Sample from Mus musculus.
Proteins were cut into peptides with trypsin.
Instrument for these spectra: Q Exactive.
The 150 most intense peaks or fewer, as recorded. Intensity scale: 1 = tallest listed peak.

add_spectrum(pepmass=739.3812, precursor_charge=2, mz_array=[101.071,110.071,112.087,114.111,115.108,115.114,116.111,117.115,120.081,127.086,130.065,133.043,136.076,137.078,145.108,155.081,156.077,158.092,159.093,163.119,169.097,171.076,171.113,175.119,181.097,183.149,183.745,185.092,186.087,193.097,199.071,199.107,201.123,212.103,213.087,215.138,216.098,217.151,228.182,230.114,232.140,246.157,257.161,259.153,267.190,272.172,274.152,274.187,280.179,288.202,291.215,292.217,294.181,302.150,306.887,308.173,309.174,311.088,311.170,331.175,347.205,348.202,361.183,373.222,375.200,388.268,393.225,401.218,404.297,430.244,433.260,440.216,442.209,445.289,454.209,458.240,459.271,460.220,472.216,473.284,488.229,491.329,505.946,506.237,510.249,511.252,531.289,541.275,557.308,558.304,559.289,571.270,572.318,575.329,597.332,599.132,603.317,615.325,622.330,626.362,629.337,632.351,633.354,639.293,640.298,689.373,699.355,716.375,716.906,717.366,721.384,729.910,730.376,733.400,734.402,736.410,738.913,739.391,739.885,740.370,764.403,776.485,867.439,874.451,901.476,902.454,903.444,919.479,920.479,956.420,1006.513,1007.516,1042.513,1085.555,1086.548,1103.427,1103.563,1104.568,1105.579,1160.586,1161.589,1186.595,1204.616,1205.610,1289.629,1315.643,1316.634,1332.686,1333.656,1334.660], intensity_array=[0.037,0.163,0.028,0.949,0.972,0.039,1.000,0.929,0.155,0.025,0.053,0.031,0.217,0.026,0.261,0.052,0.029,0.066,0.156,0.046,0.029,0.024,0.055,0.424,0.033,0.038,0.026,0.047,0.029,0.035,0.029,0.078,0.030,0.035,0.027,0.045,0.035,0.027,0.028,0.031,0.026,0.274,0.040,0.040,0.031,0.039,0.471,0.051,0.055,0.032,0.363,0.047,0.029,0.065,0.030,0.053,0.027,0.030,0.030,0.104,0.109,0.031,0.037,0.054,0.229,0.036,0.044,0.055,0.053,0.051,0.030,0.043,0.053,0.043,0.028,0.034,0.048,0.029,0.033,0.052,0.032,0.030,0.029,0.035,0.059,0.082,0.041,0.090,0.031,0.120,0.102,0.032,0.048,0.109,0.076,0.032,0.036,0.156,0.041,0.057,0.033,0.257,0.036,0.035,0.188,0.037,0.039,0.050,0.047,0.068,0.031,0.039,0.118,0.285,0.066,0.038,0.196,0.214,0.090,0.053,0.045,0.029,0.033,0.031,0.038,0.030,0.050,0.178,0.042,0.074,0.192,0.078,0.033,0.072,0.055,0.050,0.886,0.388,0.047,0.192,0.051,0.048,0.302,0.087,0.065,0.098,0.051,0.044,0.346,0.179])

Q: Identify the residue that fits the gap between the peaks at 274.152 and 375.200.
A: A residue mass of 101.048, that of threonine (T), matches the observed gap of 101.048.

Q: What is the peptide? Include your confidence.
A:
1. [+144.1021]-ETPSWTGPGFVR	99%

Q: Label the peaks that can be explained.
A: 116.111 [reporter ion] | 115.108 [reporter ion] | 114.111 [reporter ion] | 117.115 [reporter ion] | 1103.563 [y10] | 274.152 [b1] | 175.119 [y1] | 1104.568 [y10 13C] | 1204.616 [y11] | 733.400 [y7] | 246.157 [a1] | 145.108 [whole tag] | 632.351 [y6] | 375.200 [b2] | 1006.513 [y9] | 919.479 [y8] | 159.093 [imm W] | 615.325 [y6-17] | 120.081 [imm F] | 558.304 [y5-17] | 730.376 [precursor-18(2+)] | 347.205 [a2] | 575.329 [y5] | 559.289 [b4] | 541.275 [b4-18] | 1205.610 [y11 13C] | 199.107 [TP internal] | 1007.516 [y9 13C] | 1085.555 [y10-18] | 158.092 [y1-17] | 734.402 [y7 13C] | 302.150 [PGF internal] | 401.218 [PGFV internal] | 171.113 [TP-28 internal] | 442.209 [WTGP internal] | 155.081 [GP internal] | 274.187 [y2] | 716.375 [y7-17] | 1186.595 [y11-18] | 185.092 [PS internal] | 1105.579 [y10 13C2] | 920.479 [y8 13C] | 531.289 [a4] | 257.161 [y2-17] | 115.114 [reporter ion] | 901.476 [y8-18] | 633.354 [y6 13C] | 212.103 [GPG internal] | 472.216 [TPSW internal] | 181.097 [TP-18 internal] | 902.454 [y8-17] | 112.087 [imm R-17] | 127.086 [GP-28 internal]

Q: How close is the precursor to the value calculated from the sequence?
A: Error in ppm: -0.3 (calculated m/z 739.3814).

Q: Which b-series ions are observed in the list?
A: b1, b2 and b4.